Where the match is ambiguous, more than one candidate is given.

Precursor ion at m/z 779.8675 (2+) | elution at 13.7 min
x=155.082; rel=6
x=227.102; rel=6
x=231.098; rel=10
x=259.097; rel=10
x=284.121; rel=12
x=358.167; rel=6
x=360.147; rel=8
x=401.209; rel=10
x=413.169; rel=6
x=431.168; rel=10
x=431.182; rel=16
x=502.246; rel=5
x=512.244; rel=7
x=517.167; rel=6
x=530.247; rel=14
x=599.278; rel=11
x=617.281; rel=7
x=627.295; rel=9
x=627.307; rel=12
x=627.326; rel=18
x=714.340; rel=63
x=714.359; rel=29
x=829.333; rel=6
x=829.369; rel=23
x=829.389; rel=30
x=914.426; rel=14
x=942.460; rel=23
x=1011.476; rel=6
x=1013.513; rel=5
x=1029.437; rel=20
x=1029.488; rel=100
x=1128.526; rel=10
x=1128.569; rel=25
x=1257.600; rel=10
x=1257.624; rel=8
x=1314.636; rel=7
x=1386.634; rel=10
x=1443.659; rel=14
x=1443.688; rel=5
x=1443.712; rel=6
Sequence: ATEEVSLDSPEREP - 0.99
PTMs: none; Formula: C64H103N17O28; Calculated monoisotopic mass: 1557.7158 Da; Precursor neutral mass: 1557.720 Da; Residues whose order the peaks leave open: A1-T2
Fragment ions: b2-H2O 155.082, y2-H2O 227.102, int(TE) 231.098, int(EE) 259.097, b3-H2O 284.121, int(EEV) 358.167, int(TEE) 360.147, y3 401.209, b4-H2O 413.169, b4 431.182, a5 502.246, b5-H2O 512.244, b5 530.247, b6-H2O 599.278, b6 617.281, y5 627.307, y6 714.340, y7 829.369, b9-H2O 914.426, y8 942.460, b10-H2O 1011.476, b10 1029.488, y10 1128.569, y11 1257.600, b12 1314.636, y12 1386.634, b13 1443.659

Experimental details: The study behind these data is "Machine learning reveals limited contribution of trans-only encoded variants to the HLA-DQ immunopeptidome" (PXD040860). Sampled organism(s): Homo sapiens. The peptides were not produced by a protease digestion step. The mass spectrometer used for acquisition was TripleTOF 5600.